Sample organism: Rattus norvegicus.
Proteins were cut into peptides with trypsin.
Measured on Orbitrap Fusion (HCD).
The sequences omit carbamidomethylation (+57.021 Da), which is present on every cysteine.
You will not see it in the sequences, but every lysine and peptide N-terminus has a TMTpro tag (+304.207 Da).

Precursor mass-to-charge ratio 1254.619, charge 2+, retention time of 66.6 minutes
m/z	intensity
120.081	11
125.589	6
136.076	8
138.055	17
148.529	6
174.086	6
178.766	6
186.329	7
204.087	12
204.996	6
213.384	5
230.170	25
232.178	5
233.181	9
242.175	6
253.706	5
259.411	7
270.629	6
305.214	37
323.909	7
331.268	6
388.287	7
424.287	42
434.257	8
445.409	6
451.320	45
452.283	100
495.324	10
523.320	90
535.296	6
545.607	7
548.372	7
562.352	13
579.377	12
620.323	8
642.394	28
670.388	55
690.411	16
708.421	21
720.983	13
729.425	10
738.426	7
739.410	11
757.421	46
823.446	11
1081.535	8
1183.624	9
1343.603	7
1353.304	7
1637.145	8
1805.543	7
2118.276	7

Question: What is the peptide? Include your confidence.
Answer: {"FAFSPLSEEDEEDEQK": 0.99}

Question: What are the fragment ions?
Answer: 451.320 y1, 579.377 y2, 708.421 y3, 823.446 y4, 1081.535 y6, 452.283 b1, 523.320 b2, 670.388 b3, 757.421 b4, 1183.624 b8, 562.352 y2-NH3, 690.411 y3-H2O, 739.410 b4-H2O, 424.287 a1, 495.324 a2, 642.394 a3, 729.425 a4, 120.081 imm(F), 305.214 intact tag

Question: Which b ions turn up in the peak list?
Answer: b1, b2, b3, b4 and b8.

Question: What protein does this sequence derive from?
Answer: Transmembrane protein 87A (Predicted) (Tmem87a, A6HPI7), residues 501 to 516.